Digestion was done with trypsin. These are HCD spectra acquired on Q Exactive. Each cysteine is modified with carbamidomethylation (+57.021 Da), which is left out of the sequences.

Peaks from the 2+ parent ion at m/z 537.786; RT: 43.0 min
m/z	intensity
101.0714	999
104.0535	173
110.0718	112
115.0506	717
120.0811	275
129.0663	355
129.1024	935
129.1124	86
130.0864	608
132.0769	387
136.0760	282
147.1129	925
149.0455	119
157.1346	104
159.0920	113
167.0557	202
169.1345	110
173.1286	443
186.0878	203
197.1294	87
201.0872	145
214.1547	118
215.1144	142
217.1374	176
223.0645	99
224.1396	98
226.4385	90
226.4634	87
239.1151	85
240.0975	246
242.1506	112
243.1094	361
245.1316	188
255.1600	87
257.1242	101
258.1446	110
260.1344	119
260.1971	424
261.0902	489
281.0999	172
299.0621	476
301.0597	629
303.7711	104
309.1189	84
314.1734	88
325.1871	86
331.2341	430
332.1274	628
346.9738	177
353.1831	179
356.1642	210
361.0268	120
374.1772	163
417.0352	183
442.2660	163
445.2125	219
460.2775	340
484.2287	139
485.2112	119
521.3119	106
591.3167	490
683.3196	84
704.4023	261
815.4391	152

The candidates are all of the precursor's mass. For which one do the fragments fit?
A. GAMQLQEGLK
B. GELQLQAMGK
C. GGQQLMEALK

The answer is GGQQLMEALK, option C. Matched b and y ions: 3 for A, 1 for B and 8 for C.

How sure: firm, 99%
Peak identities:
ion	m/z
y1	147.1129
y2	260.1971
y3	331.2341
y4	460.2775
y5	591.3167
y6	704.4023
b2	115.0506
b3	243.1094
y1-H2O	129.1024
y1-NH3	130.0864
y4-H2O	442.2660
y7-NH3	815.4391
a3	215.1144
int EAL	314.1734
int MEA	332.1274
int LME-H2O	356.1642
int LME	374.1772
int LMEA	445.2125
immonium Q	101.0714
immonium M	104.0535